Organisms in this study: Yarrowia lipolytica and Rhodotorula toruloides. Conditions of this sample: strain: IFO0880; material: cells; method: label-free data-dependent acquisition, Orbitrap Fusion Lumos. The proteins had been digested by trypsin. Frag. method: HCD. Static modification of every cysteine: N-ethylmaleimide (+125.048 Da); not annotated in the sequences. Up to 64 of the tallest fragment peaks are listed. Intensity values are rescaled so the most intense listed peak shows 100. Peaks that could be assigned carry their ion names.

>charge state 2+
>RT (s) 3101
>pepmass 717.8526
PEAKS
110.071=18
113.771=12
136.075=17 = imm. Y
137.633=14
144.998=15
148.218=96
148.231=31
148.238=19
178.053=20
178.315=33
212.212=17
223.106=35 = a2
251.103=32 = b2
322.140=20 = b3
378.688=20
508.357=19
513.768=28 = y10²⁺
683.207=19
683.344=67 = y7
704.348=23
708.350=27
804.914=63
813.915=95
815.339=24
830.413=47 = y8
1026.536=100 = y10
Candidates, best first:
1. SYASPVFPGEAGPR	90%
Chemical formula: C65H95N17O20; Precursor error: -2.3 ppm; Matched intensity: 38%; Backbone bonds with an ion: 5 of 13; Source protein: Subtelomeric hrmA-associated cluster protein AFUB-079030/YDR124W-like helical bundle domain-containing protein (FGENESH: predicted gene_10.62, A0A0K3CI95); Position in protein: 900-913; Measured neutral mass: 1433.691 Da; Stretches of unproven order: S1-Y2, P5-V6, P8-R14